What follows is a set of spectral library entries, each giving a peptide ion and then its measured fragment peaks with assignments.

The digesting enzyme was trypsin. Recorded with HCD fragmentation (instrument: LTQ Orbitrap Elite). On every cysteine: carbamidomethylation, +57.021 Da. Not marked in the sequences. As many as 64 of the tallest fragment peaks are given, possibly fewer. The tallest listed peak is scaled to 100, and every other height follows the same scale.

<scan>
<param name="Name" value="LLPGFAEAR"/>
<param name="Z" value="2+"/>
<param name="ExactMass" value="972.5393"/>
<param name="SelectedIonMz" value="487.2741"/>
<masses>120.081 127.086 129.103 131.082 133.910 136.076 140.144 147.113 155.082 159.077 173.130 175.119 176.107 181.309 183.113 199.181 201.125 209.128 210.027 212.103 215.138 227.176 234.150 235.144 246.157 261.161 261.192 274.641 301.189 319.203 335.474 341.148 346.213 360.193 374.194 389.204 402.240 404.253 414.268 446.233 489.308 532.262 536.283 540.767 541.273 591.312 592.316 593.311 650.327 739.382 740.398 747.380 870.435</masses>
<heights>32 4 10 5 4 16 5 7 12 5 6 8 5 4 7 20 8 4 4 8 4 8 17 13 11 26 5 4 10 21 4 7 5 6 56 4 10 35 4 7 100 10 14 11 11 4 6 18 32 5 5 40 6</heights>
<assignment>"Imm-F" "" "" "" "" "" "" "" "" "" "" "y1" "" "" "" "a2" "" "" "" "" "" "b2" "" "" "y2" "" "" "" "" "" "" "" "" "" "y7^2+" "" "" "" "" "y4" "" "" "" "" "" "" "" "y5" "y6" "" "" "y7" ""</assignment>
</scan>
Confidence: 0.90

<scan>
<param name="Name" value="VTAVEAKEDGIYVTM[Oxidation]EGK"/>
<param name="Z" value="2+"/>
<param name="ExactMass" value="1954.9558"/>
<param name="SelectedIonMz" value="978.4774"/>
<masses>129.103 183.113 201.124 204.135 254.151 272.162 274.188 300.155 315.168 343.240 371.234 401.206 422.241 454.229 472.239 480.211 500.273 517.265 571.309 581.260 630.358 680.335 720.925 728.865 729.354 779.396 793.376 805.415 828.444 842.913 843.398 878.428 925.932 926.453 929.459 937.474 943.480 944.469 945.991 946.487 949.505 961.481 969.475 1013.503 1113.581 1128.535 1193.564 1239.545 1257.564 1276.634 1277.658 1321.678 1322.658 1375.723 1376.704 1385.668 1392.697 1393.722 1456.696 1501.591 1521.728 1522.743 1585.732 1587.757</masses>
<heights>24 12 9 22 48 20 13 8 8 15 15 16 15 10 18 16 15 18 14 50 11 17 14 8 9 13 10 8 15 10 40 21 15 11 10 14 24 14 9 100 8 11 23 25 17 21 18 8 37 10 8 9 8 14 11 24 12 9 22 11 8 9 18 9</heights>
<assignment>"y1-H2O" "b2-H2O" "b2" "y2" "b3-H2O" "b3" "" "int(AVE)" "y3-H2O" "" "b4" "int(TAVE)" "" "" "b9^2+" "y4" "b5" "y5-CH4SO" "b6" "y5" "" "y6" "" "y13^2+" "" "y7-CH4SO" "y14^2+" "" "b8" "y15^2+" "y7" "y16^2+" "" "b9-NH3" "" "" "b9" "" "" "p-CH4SO^2+" "y9-CH4SO" "" "p-H2O^2+" "y9" "b11" "y10" "" "y11-H2O" "y11" "b12" "" "" "" "b13" "" "y12" "y13-CH4SO" "" "y13" "" "" "" "y14" ""</assignment>
</scan>
Confidence: 0.90

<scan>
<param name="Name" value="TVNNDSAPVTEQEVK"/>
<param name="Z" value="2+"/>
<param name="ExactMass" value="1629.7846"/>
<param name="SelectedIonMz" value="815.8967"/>
<masses>124.520 147.114 153.153 160.769 173.129 201.123 219.291 220.281 229.094 327.092 504.284 577.853 595.239 676.821 683.806 684.317 685.284 698.799 699.289 703.384 706.979 707.294 708.289 710.299 712.820 716.805 719.308 722.291 725.317 730.807 731.298 733.371 740.994 752.181 763.199 881.777 929.494 1000.541 1001.520 1087.564 1088.595 1202.595 1414.625 1430.657 1431.693</masses>
<heights>9 11 9 8 45 21 8 8 17 8 10 10 9 9 20 11 21 11 23 16 10 16 17 11 10 10 12 10 11 10 11 19 15 10 12 13 100 20 12 30 19 27 10 17 11</heights>
<assignment>"" "y1" "" "" "a2" "b2" "" "" "int(NN)" "" "" "" "" "" "" "int(PVTEQE)" "b7-NH3" "" "" "" "" "" "" "" "" "" "" "" "" "" "" "y6" "" "" "" "" "y8" "y9" "" "y10" "" "y11" "" "y13" ""</assignment>
</scan>
Confidence: 0.99